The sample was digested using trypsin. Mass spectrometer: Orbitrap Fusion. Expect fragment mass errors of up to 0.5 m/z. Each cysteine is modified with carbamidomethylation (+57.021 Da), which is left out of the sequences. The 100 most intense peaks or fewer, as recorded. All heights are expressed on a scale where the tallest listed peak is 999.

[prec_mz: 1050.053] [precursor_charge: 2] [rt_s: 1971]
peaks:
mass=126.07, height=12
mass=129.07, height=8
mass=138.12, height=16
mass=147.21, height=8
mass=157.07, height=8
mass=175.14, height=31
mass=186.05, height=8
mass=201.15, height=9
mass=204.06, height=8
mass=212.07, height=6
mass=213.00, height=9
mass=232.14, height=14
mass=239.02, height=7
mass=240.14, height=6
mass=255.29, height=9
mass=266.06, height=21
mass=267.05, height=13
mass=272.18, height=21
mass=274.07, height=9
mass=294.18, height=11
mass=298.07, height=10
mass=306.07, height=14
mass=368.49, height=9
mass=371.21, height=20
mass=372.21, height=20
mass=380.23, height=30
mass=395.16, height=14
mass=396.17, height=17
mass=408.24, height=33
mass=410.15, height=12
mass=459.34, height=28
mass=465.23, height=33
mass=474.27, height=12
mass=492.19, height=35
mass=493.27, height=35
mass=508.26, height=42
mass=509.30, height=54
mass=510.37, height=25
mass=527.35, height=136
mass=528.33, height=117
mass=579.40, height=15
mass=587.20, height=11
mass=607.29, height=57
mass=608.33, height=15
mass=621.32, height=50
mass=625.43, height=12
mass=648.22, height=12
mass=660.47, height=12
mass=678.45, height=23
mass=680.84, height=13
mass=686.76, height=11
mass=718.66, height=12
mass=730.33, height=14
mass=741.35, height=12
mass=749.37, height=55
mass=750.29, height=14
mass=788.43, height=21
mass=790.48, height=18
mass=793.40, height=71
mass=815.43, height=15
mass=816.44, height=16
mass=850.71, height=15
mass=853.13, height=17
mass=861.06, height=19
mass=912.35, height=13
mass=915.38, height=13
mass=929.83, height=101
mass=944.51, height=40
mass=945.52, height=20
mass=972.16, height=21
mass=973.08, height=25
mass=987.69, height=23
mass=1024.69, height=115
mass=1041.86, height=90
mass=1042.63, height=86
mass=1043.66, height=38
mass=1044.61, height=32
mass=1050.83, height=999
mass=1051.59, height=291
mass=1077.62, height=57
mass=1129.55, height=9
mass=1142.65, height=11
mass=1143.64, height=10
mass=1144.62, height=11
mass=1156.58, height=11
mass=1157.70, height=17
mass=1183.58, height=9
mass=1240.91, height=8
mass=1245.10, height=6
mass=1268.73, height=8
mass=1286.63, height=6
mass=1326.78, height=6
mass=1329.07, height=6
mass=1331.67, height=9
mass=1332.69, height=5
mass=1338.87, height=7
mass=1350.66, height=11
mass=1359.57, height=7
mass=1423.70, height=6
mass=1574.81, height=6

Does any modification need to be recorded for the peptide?
The answer is no.

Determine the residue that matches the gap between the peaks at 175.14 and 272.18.
Taking the difference yields 97.04, in agreement with proline (P), residue mass 97.05.

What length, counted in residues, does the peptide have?
Length: 18 residues.

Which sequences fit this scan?
IEHQVAHEVVSEVDVRPR
Reliability: high, 99%

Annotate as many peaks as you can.
175.14 y1+, 272.18 y2+, 527.35 y4+, 741.35 y6+, 380.23 b3+, 508.26 b4+, 607.29 b5+, 678.45 b6+, 815.43 b7+, 944.51 b8+, 1142.65 b10+, 157.07 y1-H2O+, 509.30 y4-H2O+, 625.43 y5-NH3+, 1574.81 y14-NH3+, 660.47 b6-H2O+, 579.40 a5+, 608.33 b5+ isotope, 945.52 b8+ isotope

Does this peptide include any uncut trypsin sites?
None.

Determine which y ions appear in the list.
y1, y2, y4 and y6.